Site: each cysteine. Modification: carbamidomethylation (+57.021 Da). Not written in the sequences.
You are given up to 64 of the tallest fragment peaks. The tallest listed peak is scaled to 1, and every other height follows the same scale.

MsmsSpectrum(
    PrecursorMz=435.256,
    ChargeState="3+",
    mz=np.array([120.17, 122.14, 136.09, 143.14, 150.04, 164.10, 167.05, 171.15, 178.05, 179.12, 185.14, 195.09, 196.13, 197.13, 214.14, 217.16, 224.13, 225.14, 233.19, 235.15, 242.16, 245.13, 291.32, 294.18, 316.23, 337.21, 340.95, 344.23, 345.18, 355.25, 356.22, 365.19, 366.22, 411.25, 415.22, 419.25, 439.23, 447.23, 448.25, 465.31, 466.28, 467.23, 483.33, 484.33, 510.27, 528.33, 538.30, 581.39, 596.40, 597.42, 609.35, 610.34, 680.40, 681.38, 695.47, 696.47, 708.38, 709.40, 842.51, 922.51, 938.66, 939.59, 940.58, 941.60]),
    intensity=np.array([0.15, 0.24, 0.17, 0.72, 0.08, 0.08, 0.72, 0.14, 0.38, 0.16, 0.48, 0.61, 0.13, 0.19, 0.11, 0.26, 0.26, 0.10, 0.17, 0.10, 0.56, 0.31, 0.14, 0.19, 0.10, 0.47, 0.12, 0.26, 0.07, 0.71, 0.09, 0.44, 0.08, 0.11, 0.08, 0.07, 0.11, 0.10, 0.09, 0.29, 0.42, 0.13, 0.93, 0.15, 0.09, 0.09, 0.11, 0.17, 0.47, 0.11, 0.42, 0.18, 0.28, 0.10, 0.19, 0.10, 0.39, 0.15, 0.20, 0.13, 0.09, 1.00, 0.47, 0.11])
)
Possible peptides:
  AVGHPFVIQLGR[Label:13C(6)15N(4)]: 0.99
Modified residues: a heavy SILAC label on R12 | Calculated monoisotopic mass: 1302.7436 Da | Matched intensity: 65% | Protein: Exportin-1 (XPO1, O14980) | Location: 701-712
Peaks accounted for: 939.59 -> y8 | 483.33 -> y4 | 143.14 -> a2 | 167.05 -> y1-H2O | 355.25 -> y3 | 242.16 -> y2 | 185.14 -> y1 | 940.58 -> y8 isotope | 337.21 -> y3-H2O | 596.40 -> y5 | 365.19 -> b4 | 466.28 -> b9-H2O^2 or y4-NH3 | 609.35 -> b6 | 708.38 -> b7 | 465.31 -> y4-H2O | 224.13 -> y2-H2O | 842.51 -> y7 | 695.47 -> y6 | 610.34 -> b6 isotope | 120.17 -> F immonium | 484.33 -> y4 isotope | 709.40 -> b7 isotope | 171.15 -> b2 | 922.51 -> y8-NH3 | 597.42 -> y5 isotope | 411.25 -> b8^2 | 696.47 -> y6 isotope | 356.22 -> y3 isotope | 366.22 -> b4 isotope

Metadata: The sample comes from Homo sapiens. Acquisition was done on Orbitrap Fusion. Fragment masses are of low resolution, good to about 0.5 m/z.